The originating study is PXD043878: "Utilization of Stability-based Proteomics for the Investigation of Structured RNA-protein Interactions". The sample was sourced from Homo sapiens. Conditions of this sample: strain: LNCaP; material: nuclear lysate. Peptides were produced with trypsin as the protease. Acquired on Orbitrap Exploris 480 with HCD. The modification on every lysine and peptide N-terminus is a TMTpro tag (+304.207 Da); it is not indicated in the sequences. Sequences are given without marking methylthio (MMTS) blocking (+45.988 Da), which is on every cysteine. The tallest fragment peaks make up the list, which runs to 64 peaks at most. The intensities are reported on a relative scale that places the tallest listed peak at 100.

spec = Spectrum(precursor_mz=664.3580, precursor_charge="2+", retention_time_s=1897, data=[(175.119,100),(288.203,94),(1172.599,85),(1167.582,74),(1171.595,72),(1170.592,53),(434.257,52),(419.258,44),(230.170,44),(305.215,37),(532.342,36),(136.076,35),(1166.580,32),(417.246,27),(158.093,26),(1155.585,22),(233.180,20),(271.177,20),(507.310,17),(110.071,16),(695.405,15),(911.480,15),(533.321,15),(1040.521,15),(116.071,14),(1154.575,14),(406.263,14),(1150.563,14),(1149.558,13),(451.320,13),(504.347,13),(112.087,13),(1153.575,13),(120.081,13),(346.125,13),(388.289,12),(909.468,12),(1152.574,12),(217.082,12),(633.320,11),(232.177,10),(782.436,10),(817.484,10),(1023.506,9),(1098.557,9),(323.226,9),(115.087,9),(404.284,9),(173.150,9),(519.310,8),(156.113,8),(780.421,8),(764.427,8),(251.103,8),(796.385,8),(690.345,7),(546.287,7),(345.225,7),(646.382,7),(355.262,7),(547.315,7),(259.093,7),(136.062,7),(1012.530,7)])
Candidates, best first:
  NIYSEELR | almost certain, 99%
Modified residues: only the fixed ones; Precursor error: -6.8 ppm; Intensity explained: 41%; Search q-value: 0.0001; From protein: Prelamin-A/C (LMNA, P02545); Species: Homo sapiens; Neutral mass: 1326.701 Da; Residues the ladder does not order: none
Annotated peaks: 112.09 = imm R-NH3 | 136.08 = imm Y | 158.09 = y(1)-NH3 | 175.12 = y(1) | 271.18 = y(2)-NH3 | 288.20 = y(2) | 305.22 = intact tag | 346.13 = int SEE | 417.25 = y(3) | 419.26 = b(1) | 504.35 = a(2) | 532.34 = b(2) | 546.29 = y(4) | 633.32 = y(5) | 695.41 = b(3) | 764.43 = b(4)-H2O | 782.44 = b(4) | 796.39 = y(6) | 909.47 = y(7) | 911.48 = b(5) | 1012.53 = a(6) | 1040.52 = b(6)